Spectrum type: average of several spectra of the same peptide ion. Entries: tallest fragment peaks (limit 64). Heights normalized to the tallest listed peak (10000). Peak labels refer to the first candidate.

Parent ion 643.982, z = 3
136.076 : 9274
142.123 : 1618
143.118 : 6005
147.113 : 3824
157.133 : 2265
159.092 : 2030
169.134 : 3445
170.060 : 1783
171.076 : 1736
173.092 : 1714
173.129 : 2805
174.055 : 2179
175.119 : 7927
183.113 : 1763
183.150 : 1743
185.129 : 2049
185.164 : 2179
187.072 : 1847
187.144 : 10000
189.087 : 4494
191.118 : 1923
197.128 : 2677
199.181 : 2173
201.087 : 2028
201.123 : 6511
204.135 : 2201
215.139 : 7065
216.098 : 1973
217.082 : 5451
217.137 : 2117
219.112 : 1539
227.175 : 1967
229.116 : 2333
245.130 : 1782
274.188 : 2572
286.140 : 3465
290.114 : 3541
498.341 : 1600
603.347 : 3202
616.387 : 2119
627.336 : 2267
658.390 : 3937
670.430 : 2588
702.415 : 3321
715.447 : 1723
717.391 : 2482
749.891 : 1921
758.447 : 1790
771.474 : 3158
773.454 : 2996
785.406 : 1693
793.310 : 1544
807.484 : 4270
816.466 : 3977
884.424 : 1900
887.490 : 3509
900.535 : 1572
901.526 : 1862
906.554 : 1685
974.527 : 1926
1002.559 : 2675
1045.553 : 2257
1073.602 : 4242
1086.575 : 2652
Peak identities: 147.113 is y1 | 204.135 is y2 | 603.347 is y6 | 702.415 is y7 | 773.454 is y8 | 717.391 is y14^2 | 793.310 is b7-H2O
Potential peptides:
1. (fo)-DHSEQVSFAQAVTQGLGK: 50%
2. DHS(fo)EQVSFAQAVTQGLGK: 20%
3. DHSEQVS(fo)FAQAVTQGLGK: 15%
The peaks do not settle the modification site.

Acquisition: Organism: Escherichia coli. How were the ions fragmented? By HCD.